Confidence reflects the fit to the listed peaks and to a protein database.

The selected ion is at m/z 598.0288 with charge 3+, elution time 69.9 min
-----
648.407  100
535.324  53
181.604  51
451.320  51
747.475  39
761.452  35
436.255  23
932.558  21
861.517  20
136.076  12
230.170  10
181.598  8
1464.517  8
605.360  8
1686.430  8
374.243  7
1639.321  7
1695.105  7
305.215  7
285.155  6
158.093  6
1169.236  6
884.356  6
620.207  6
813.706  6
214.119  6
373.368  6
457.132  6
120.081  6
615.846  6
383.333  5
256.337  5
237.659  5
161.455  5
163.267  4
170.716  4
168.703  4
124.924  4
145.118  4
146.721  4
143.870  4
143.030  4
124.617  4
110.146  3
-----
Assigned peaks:
  451.320 y1
  761.452 y3
  436.255 b1
  535.324 b2
  648.407 b3
  747.475 b4
  861.517 b5
  932.558 b6
  214.119 int. VN
  285.155 int. VNA
  120.081 immonium F
  136.076 immonium Y
  305.215 intact tag
Sequence: (tmtpro)-MVLVNAVYFK(tmtpro)
How sure: 99%
Mods: a TMTpro tag on the N-terminus and a TMTpro tag on K10; Theoretical neutral mass: 1791.0614 Da; Share of listed intensity explained: 63%; Order not shown by the fragments: Y8-F9

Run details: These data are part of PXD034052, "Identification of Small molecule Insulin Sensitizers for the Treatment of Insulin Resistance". The biological source of the sample is Mus musculus. The study develops a luminescence-based high-throughput assay for GLUT4 translocation and identifies a small-molecule insulin sensitizer that acts through Unc119 proteins, independently of PPAR. Proteomics samples were TMTpro 16-plex labelled, pooled and fractionated, so each run holds a mix of conditions. Reduction, alkylation, SP3 cleanup, trypsin/Lys-C digestion, TMTpro-16plex labelling, pooling, basic pH reverse-phase fractionation (24 fractions, 12 analysed), stage-tip desalting, LC-MS/MS on Orbitrap Eclipse. Experimental condition: multiplex: pooled TMTpro-16plex channels of mixed experimental conditions. The digest was prepared with trypsin. The spectra come from Orbitrap Eclipse, and fragmentation was by HCD.